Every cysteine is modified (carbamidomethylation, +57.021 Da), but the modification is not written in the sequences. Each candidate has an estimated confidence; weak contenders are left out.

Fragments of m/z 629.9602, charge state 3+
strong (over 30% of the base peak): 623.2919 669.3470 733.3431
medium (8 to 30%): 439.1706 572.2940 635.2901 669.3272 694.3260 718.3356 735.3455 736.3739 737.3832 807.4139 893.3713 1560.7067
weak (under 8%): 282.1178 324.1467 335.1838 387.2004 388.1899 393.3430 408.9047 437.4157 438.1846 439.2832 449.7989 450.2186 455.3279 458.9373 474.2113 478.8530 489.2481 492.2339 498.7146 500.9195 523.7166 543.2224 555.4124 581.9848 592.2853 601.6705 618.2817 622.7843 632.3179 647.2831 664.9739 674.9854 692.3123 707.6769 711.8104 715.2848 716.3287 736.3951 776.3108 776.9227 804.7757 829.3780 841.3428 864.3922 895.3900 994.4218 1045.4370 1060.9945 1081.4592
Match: WHDIAIASTCPWM(ox)QR
Assignment confidence: 0.99
PTMs: oxidation on M13 | Elemental formula: C83H122N24O23S2 | Calculated monoisotopic mass: 1886.8556 Da | Precursor error: +1.7 ppm | Cleavages seen: 9 of 14 | Order not shown by the fragments: W1-H2, I4-A5, P11-W12, M13-R15
Assignments:
mz,ion
733.3431,y5
623.2919,b5
669.3470,y5-CH4SO
572.2940,y4-CH4SO
807.4139,b7
893.3713,y6
439.1706,b3
736.3739,b6
489.2481,b9-H2O++
324.1467,b2
716.3287,y5-NH3
994.4218,y7
1081.4592,y8
829.3780,y6-CH4SO
450.2186,y3
618.2817,y4-H2O

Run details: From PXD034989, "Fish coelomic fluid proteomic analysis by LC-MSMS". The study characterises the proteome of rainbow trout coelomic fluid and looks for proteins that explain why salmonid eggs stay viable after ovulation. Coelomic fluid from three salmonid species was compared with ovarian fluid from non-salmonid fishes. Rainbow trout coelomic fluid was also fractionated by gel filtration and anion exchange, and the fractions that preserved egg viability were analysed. The sample was digested using trypsin. The experiment used timsTOF Pro as its mass spectrometer.